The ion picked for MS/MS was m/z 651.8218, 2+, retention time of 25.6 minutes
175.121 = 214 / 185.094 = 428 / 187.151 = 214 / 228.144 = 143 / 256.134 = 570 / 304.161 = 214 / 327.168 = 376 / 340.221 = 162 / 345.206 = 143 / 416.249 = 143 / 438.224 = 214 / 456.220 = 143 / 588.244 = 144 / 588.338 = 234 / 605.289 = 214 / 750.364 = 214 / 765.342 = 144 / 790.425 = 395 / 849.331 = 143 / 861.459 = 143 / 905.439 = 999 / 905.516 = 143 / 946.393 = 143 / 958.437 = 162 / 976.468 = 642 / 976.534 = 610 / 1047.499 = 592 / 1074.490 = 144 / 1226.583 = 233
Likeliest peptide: (+42.01)-AAAAADSDTAAAVR (99%)
Mods: acetylation on the N-terminus; Elemental formula: C52H87N17O22; Calculated monoisotopic mass: 1301.6212 Da; Explained intensity: 59%; Bonds covered: 9 of 13; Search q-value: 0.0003; Precursor neutral mass: 1301.629 Da
Ions assigned: 175.121 y1, 185.094 b2, 228.144 a3, 256.134 b3, 327.168 b4, 416.249 y4, 588.338 y6, 790.425 y8, 905.439 y9, 958.437 b11, 976.468 y10, 1047.499 y11

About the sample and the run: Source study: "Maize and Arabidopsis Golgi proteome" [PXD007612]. The study's record names Arabidopsis thaliana and Zea mays. The proteins underwent trypsin digestion. The measurements were made on TripleTOF 5600.